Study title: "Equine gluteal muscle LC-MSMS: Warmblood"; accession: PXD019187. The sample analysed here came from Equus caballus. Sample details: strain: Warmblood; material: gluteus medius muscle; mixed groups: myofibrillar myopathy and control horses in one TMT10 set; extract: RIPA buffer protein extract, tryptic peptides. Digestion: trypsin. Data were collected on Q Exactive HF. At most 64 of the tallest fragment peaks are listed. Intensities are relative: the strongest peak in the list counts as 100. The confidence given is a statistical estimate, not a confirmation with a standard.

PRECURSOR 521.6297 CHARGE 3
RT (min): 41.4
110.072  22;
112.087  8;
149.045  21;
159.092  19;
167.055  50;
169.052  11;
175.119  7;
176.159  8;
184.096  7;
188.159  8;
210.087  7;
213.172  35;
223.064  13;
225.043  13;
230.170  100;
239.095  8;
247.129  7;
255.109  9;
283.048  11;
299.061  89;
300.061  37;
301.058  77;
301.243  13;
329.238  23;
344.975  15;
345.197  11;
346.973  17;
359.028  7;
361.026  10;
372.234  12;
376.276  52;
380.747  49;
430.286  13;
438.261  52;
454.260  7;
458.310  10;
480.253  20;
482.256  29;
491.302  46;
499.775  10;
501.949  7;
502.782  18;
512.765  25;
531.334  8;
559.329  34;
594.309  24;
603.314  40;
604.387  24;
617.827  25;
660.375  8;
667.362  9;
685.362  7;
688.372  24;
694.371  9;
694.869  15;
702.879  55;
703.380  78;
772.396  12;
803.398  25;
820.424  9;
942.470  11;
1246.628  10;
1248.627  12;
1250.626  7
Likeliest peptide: (tmt)-VTEEDRLDK(tmt) (confidence 99%)
Monoisotopic mass: 1561.8717 Da | Error: -2.9 ppm | Share of listed intensity explained: 40% | Bonds covered: 8 of 8 | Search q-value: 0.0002 | From protein: Complement C3 (C3, A0A9L0RG95) | Precursor neutral mass: 1561.867 Da | Order taken from the database: none
Peak annotations: {"imm R-NH3": 112.087, "whole tag": 230.170, "a(1)": 301.243, "b(1)": 329.238, "y(4)-NH3 2+": 372.234, "y(1)": 376.276, "y(4) 2+": 380.747, "b(2)": 430.286, "y(5) 2+": 438.261, "b(6) 2+": 480.253, "y(2)": 491.302, "y(6) 2+": 502.782, "a(3)": 531.334, "b(3)": 559.329, "b(8) 2+": 594.309, "y(3)": 604.387, "y(8) 2+": 617.827, "a(4)": 660.375, "b(4)": 688.372, "b(5)": 803.398, "b(6)-NH3": 942.470}